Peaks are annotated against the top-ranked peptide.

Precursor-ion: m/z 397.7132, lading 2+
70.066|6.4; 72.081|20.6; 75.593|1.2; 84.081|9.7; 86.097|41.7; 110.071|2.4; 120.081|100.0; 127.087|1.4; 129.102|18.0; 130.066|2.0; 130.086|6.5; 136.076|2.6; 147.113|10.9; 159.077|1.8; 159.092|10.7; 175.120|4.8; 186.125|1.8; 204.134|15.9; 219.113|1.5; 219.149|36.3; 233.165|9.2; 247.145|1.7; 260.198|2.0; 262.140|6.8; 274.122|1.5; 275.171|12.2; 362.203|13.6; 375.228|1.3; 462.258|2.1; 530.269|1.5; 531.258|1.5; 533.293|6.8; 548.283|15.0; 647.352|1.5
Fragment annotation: y1 +K = 147.11, y2 +G = 204.13, y3 +A = 275.17, y4 +S = 362.20, y5 +W = 548.28, y6 +V = 647.35, b2 +FV = 247.15, y1-H2O = 129.10, y1-NH3 = 130.09, y2-H2O = 186.13, y5-H2O = 530.27, y5-NH3 = 531.26, a2 = 219.15, int. SA = 159.08, Imm-V = 72.08, Imm-K-NH3 = 84.08, Imm-F = 120.08, Imm-W = 159.09
Ranking: {"FVWSAGK": 0.99}
Modifications: none; Elemental formula: C39H55N9O9; Matched intensity: 75%; Protein match: Calreticulin (DPMN_030533, A0A9D4RI67); Position in protein: 50-56; Taxon: Dreissena polymorpha

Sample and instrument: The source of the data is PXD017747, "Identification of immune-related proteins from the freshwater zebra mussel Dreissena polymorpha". The origin of the sample is Dreissena polymorpha. The protease here was trypsin. Acquisition instrument: Q Exactive HF.